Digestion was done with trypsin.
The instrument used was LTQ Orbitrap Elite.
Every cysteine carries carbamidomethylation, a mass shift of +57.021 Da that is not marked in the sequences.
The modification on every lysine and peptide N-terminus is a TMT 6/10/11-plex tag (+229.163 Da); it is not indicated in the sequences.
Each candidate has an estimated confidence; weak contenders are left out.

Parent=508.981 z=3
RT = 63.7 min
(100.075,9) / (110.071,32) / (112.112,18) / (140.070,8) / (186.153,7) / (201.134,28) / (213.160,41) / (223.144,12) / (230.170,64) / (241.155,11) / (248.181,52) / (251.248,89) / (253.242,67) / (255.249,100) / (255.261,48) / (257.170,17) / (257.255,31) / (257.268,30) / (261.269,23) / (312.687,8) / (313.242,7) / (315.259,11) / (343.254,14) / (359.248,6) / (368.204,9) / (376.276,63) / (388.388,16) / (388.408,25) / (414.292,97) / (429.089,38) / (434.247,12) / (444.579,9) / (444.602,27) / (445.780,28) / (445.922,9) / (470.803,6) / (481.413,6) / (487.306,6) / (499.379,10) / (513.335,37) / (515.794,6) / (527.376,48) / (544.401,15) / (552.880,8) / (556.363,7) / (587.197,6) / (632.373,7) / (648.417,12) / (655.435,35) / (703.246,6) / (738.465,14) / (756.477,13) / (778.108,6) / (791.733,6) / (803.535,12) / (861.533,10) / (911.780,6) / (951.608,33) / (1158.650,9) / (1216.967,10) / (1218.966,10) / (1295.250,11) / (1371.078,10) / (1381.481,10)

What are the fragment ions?
376.28	y1 +K
513.34	y2 +H
257.17	y2^2
343.25	b1 +I
414.29	b2 +A
527.38	b3 +I
655.44	b4 +Q
756.48	b5 +T
359.25	y1-17
312.69	y3-17^2
738.47	b5-18
315.26	a1
499.38	a3
110.07	imm H
230.17	cleaved tag

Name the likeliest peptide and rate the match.
IAIQTQQHK
P(correct): 99%